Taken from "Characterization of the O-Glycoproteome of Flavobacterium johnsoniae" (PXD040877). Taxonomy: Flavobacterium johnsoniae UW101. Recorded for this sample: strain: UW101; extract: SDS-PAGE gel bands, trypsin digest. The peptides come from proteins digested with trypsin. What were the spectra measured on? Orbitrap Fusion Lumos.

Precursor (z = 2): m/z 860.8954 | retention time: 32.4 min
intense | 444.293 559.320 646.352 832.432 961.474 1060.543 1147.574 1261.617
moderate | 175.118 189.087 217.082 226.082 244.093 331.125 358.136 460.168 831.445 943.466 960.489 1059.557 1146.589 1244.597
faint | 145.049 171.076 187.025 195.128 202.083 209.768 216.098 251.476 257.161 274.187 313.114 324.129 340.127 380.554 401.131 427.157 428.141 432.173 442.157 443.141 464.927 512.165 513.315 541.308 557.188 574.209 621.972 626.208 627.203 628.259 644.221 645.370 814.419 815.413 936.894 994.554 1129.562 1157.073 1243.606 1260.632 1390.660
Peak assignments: y1 +R = 175.12; y2 +V = 274.19; y4 +GI = 444.29; y5 +N[Deamidated] = 559.32; y6 +S = 646.35; y7 +W = 832.43; y8 +E = 961.47; y9 +V = 1060.54; y10 +S = 1147.57; y11 +N = 1261.62; y12 +E = 1390.66; b2 +SE = 217.08; b3 +N = 331.13; b4 +E = 460.17; b5 +N = 574.21; y2-NH3 = 257.16; y7-H2O = 814.42; y8-H2O = 943.47; y10-H2O = 1129.56; y11-H2O = 1243.61; y11-NH3 = 1244.60; b3-H2O = 313.11; b4-H2O = 442.16; b4-NH3 = 443.14; b5-NH3 = 557.19; b6-NH3 = 644.22; a2 = 189.09; a4 = 432.17; internal NS = 202.08; internal EN-CO = 216.10; internal EN-H2O = 226.08; internal EN = 244.09; internal NEN-H2O = 340.13; internal NEN = 358.14
Assignment: SENENSVEWSN[Deamidated]GIVR
Confidence: almost certain, 99%
Other possibilities: n/a
Formula: C71H109N21O29; Calculated mass: 1719.7700 Da; Matched intensity: 82%; Source protein: VWFA domain-containing protein (Fjoh_2058, A5FI82); Protein positions: 1243-1257; Organism: Flavobacterium johnsoniae; Order not fixed by the main ion series: S1-E2, G12-I13